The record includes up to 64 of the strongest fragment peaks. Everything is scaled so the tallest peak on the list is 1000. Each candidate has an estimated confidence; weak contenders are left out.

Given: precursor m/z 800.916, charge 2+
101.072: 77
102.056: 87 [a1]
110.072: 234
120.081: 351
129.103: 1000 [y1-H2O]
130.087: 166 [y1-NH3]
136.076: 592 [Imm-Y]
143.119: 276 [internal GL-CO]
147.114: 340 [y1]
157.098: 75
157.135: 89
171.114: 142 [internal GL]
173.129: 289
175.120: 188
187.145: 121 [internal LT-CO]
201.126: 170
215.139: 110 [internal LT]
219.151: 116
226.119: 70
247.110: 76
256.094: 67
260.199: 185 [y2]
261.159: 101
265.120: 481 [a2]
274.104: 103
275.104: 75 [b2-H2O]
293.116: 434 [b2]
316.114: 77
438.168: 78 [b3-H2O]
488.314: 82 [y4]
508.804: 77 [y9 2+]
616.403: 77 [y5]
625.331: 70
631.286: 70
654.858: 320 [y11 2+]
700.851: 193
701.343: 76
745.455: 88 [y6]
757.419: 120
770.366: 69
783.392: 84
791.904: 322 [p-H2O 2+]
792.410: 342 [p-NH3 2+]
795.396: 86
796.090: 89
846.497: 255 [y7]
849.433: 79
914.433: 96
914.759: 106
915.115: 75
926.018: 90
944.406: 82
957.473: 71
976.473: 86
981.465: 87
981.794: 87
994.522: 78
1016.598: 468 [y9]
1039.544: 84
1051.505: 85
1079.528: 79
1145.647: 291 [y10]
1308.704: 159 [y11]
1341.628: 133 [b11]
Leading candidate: EYYEGLTEKVEIK
Confidence: 99%
Could also be: none close
PTMs: none; Monoisotopic mass: 1599.8032 Da; Backbone bonds with an ion: 9 of 12; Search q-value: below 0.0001; Neutral mass: 1599.817 Da; Stretches of unproven order: E1-Y2, G5-L6, V10-E11

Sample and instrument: The sample: material: cells; genotype: wild type; treatment: electron donor: methanol; dose: 20 mM; medium: sulfate basal medium with cobalt and vitamin B12; time: mid-exponential phase. Cleavage enzyme: trypsin. Which instrument and fragmentation? Orbitrap Exploris 480 and HCD.